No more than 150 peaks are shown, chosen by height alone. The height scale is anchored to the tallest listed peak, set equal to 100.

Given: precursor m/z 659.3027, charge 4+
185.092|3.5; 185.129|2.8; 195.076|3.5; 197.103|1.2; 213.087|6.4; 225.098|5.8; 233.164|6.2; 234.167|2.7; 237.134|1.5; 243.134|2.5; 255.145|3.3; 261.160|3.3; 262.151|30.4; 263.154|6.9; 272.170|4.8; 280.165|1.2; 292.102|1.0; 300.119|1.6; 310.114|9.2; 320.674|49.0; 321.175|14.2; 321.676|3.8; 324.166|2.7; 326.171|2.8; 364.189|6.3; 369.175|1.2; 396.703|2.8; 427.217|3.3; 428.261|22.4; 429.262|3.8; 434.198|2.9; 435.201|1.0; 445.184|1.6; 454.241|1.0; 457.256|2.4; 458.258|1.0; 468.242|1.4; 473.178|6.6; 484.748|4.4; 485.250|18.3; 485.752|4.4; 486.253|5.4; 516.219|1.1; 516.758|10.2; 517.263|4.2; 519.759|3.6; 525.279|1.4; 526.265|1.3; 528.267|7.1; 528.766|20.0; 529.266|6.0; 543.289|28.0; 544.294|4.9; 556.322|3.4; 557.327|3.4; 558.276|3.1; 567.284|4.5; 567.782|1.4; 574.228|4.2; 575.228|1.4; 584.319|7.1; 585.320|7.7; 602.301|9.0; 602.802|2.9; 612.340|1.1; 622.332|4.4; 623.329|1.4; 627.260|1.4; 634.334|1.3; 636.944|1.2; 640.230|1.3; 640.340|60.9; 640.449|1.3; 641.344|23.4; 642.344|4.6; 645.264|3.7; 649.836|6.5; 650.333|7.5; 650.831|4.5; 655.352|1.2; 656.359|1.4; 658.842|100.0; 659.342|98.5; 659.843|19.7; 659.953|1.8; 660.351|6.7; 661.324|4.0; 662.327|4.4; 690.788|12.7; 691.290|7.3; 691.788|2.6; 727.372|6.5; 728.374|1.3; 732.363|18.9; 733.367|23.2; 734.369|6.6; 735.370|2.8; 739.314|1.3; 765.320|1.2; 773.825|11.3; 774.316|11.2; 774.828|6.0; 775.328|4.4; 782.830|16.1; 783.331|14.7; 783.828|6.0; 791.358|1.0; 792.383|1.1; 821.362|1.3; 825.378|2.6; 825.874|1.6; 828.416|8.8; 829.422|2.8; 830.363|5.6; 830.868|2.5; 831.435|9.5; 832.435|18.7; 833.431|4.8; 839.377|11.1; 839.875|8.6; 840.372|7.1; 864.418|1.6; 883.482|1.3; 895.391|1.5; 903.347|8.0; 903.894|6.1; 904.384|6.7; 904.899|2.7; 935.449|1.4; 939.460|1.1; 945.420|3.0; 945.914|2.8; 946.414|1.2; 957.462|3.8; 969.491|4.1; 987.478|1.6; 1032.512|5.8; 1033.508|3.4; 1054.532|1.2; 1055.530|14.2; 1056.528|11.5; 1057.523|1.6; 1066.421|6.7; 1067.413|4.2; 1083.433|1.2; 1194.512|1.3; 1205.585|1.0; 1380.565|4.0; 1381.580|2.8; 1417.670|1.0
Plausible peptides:
1. GDHYTAEEYKADPSLETSPDGVPR [99%]
Calculated mass: 2633.1882 Da
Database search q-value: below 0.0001
Protein match: YjbH domain-containing protein (Pden_4134, A1B9K4)
Taxon: Paracoccus denitrificans
Observed mass: 2633.182 Da
Residues whose order the peaks leave open: G1-H3, Y9-K10, A11-D12, G21-V22, P23-R24
What each peak is:
| m/z | ion |
|---|---|
| 640.340 | y6 |
| 320.674 | y6 2+ |
| 543.289 | y5 |
| 641.344 | y6 isotope |
| 428.261 | y4 |
| 782.830 | b14 2+ |
| 783.331 | b14 2+ isotope |
| 321.175 | y6 2+ isotope |
| 690.788 | b12 2+ |
| 773.825 | b14-H2O 2+ |
| 839.377 | b15 2+ |
| 310.114 | b3 |
| 828.416 | y8 |
| 839.875 | b15 2+ isotope |
| 903.347 | b8 |
| 691.290 | b12 2+ isotope |
| 840.372 | b15 2+ 2nd isotope |
| 528.267 | internal-PSLET |
| 473.178 | b4 |
| 727.372 | y7 |
| 213.087 | internal-DP |
| 364.189 | y7 2+ |
| 903.894 | b16 2+ |
| 783.828 | b14 2+ 2nd isotope |
| 830.363 | b15-H2O 2+ |
| 544.294 | y5 isotope |
| 272.170 | y2 |
| 642.344 | y6 2nd isotope |
| 622.332 | y6-H2O |
| 574.228 | b5 |
| 1380.565 | b12 |
| 957.462 | y9 |
| 429.262 | y4 isotope |
| 321.676 | y6 2+ 2nd isotope |
| 645.264 | b6 |
| 185.092 | internal-PS |
| 427.217 | internal-PSLE |
| 255.145 | y2-NH3 |
| 945.420 | b17-H2O 2+ |
| 945.914 | b17-H2O 2+ isotope |
| 1381.580 | b12 isotope |
| 829.422 | y8 isotope |
| 691.788 | b12 2+ 2nd isotope |
| 830.868 | b15-H2O 2+ isotope |
| 243.134 | internal-LE |
| 300.119 | internal-DPS |
| 445.184 | a4 |
| 575.228 | b5 isotope |
| 525.279 | y5-H2O |
| 623.329 | y6-H2O isotope |
| 526.265 | y5-NH3 |
| 739.314 | b13 2+ |
| 1194.512 | b10 |
| 728.374 | y7 isotope |
| 369.175 | internal-PDGV |
| 946.414 | b17-H2O 2+ 2nd isotope |
| 939.460 | y9-H2O |
| 292.102 | b3-H2O |
Likely co-fragmented peptide: LFSHVANLGDSR, charge 2, m/z 658.34; its peaks: b2 261.160, y2 262.151, y4 434.198, b4 485.250, b5 584.319, b6 655.352, y6 661.324, y7 732.363, y8 831.435, b10 1054.532

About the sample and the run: Taxonomy: Paracoccus denitrificans SD1. The digesting enzyme was trypsin. The instrument was Orbitrap Exploris 480, and the fragmentation method was HCD.